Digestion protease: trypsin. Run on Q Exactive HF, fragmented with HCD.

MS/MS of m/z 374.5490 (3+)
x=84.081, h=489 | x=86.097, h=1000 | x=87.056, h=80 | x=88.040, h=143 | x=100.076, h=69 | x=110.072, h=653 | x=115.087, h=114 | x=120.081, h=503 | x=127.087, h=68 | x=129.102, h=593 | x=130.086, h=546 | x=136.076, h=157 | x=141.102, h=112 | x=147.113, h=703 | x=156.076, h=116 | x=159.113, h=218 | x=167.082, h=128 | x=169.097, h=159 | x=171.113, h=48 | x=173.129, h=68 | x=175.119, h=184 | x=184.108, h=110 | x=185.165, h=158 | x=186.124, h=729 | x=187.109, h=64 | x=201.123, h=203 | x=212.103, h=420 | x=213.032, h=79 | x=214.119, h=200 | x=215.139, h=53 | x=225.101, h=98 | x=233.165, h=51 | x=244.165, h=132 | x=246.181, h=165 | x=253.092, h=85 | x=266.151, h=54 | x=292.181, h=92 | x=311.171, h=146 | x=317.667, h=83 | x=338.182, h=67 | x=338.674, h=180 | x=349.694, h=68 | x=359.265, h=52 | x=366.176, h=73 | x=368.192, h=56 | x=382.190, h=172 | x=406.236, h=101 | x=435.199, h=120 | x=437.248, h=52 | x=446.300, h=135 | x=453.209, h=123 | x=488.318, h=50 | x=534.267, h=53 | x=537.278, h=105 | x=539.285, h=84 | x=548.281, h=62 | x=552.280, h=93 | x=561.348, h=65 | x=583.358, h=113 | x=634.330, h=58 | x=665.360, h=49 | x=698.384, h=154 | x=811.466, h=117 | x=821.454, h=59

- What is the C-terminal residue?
  Lysine, K.

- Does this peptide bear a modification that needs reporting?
  No modifications to list.

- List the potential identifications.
  PNVIDHSLVK, high, 99%

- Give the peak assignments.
  84.081 Imm-K-NH3, 86.097 Imm-L/I, 87.056 Imm-N, 88.040 Imm-D, 110.072 Imm-H, 129.102 y1-H2O+, 130.086 y1-NH3+, 147.113 y1+, 173.129 internal-SL-CO, 184.108 a2+, 186.124 internal-NV-CO, 201.123 internal-SL, 212.103 b2+, 214.119 internal-NV, 215.139 y4-NH3++, 246.181 y2+, 253.092 internal-DH, 292.181 y5++, 311.171 b3+, 338.182 internal-HSL, 338.674 b6++, 349.694 y6++, 359.265 y3+, 366.176 internal-IDH, 382.190 b7++, 406.236 y7++, 437.248 internal-HSLV, 446.300 y4+, 453.209 internal-IDHS, 539.285 b5+, 583.358 y5+, 698.384 y6+, 811.466 y7+

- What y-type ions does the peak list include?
  y1, y2, y3, y4, y5, y6 and y7.

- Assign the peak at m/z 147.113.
  It is y1+ at m/z 147.113: the last residue (K), charge 1+.

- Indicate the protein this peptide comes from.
  Calponin-homology (CH) domain-containing protein (CELE_Y73B3B.1, Q95XD8, Caenorhabditis elegans), residues 294 to 303; number of other genes with the same peptide: 1.

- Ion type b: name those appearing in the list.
  b2, b3, b5, b6 and b7.